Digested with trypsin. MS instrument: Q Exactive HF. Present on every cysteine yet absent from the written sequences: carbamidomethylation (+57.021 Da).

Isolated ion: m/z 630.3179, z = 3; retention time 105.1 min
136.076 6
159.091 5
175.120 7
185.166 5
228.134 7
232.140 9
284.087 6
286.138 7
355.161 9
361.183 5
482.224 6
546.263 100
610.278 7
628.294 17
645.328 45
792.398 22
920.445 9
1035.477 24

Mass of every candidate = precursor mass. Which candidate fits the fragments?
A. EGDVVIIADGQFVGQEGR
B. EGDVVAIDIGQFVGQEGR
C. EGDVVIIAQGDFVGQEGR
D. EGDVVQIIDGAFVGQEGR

D; EGDVVQIIDGAFVGQEGR. Matched fragment ions of the b and y series: 7 for A, 7 for B, 6 for C and 9 for D.

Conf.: 0.99
Interpreted peaks: [(175.120, "y1"), (228.134, "int. VQ"), (232.140, "y2"), (284.087, "b3-H2O"), (286.138, "int. IDG"), (361.183, "y3"), (482.224, "b5-H2O"), (546.263, "y5"), (610.278, "b6-H2O"), (628.294, "b6"), (645.328, "y6"), (792.398, "y7"), (920.445, "y9"), (1035.477, "y10")]